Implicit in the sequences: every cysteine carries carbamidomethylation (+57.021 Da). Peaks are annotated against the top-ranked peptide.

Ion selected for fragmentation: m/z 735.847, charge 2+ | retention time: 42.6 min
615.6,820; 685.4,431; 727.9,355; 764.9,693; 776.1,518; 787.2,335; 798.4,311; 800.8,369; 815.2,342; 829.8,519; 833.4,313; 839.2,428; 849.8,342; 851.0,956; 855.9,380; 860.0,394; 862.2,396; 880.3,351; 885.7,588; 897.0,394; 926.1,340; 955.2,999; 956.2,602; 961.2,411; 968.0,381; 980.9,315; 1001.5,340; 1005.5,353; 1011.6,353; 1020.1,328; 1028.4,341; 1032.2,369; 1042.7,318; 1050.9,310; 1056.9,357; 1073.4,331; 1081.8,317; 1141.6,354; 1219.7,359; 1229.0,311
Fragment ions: y5 (685.4), y6 +I (798.4)
Top hit: SGVDLNSIEWDHV
Reliability: highly likely, 90%
Modifications: none
Formula: C64H95N17O23
Share of listed intensity explained: 4%
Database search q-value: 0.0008

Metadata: Organism: Buchnera aphidicola str. APS (Acyrthosiphon pisum). Sample conditions: strain: APS (symbiont of Acyrthosiphon pisum); material: Buchnera cells isolated from pea aphids; host: Acyrthosiphon pisum line LSR1, 4th instar. Digested with trypsin. Acquisition was done on Orbitrap Fusion. Fragment m/z values are accurate only to about 0.5.